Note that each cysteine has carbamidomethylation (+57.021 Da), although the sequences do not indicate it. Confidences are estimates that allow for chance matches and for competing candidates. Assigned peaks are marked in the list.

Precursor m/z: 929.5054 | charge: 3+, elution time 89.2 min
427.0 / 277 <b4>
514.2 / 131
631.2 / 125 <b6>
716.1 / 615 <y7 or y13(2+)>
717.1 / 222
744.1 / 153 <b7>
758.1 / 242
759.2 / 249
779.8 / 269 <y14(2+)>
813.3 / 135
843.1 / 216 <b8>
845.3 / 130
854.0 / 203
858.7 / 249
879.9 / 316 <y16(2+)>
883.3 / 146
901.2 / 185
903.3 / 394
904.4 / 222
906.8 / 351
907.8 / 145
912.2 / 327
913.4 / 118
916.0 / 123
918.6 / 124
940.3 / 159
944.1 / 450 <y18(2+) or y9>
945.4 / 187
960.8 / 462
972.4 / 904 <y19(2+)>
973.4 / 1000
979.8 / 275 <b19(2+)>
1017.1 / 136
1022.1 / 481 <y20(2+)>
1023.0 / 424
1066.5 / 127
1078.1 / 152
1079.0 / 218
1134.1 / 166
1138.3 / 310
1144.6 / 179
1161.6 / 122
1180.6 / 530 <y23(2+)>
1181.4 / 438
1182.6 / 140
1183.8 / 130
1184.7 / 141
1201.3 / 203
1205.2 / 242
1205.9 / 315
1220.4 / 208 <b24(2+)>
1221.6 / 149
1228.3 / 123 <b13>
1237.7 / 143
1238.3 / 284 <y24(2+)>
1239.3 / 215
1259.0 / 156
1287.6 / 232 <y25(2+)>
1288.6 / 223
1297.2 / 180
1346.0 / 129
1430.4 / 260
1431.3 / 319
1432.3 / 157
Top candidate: PDVDGFLVGGASLKPEFIDIINAATVK, probability 0.99
Chemical formula: C128H204N30O39
Matched intensity: 33%
Bond coverage: 10 of 26
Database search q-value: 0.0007
Observed mass: 2785.494 Da

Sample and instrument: Protein digestion was performed with trypsin. The method of fragmentation was CID. Fragment masses are of low resolution, good to about 0.5 m/z.